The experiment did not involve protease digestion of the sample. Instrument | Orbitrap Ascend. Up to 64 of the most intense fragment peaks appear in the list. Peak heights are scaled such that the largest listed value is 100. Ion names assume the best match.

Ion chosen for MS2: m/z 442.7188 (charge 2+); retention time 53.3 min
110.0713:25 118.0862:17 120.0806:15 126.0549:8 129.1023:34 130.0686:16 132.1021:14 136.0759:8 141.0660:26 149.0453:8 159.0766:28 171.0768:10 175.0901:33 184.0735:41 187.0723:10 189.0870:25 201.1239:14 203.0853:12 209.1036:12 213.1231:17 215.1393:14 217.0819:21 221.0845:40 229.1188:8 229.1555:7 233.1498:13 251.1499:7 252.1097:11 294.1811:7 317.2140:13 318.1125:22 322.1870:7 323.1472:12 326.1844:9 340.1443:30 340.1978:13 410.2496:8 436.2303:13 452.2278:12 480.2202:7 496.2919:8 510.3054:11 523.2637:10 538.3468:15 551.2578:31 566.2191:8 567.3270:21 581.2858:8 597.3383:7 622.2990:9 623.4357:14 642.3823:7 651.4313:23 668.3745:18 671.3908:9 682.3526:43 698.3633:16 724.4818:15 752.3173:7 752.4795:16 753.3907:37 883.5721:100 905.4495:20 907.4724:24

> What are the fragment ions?
y1 +I	132.1021
y3 +HA	340.1978
y6 +IGG	567.3270
y7 +D	682.3526
y8 +A	753.3907
b2 +MA	203.0853
b3 +D	318.1125
y3-H2O	322.1870
a2	175.0901
imm H	110.0713

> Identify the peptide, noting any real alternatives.
MADIGGHAI [secure]

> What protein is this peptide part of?
Polyphosphoinositide phosphatase (FIG4, Q92562), residues 116 to 124.

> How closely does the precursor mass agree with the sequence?
The error is +1.0 ppm relative to the theoretical m/z of 442.7184.

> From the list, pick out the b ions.
b2 and b3.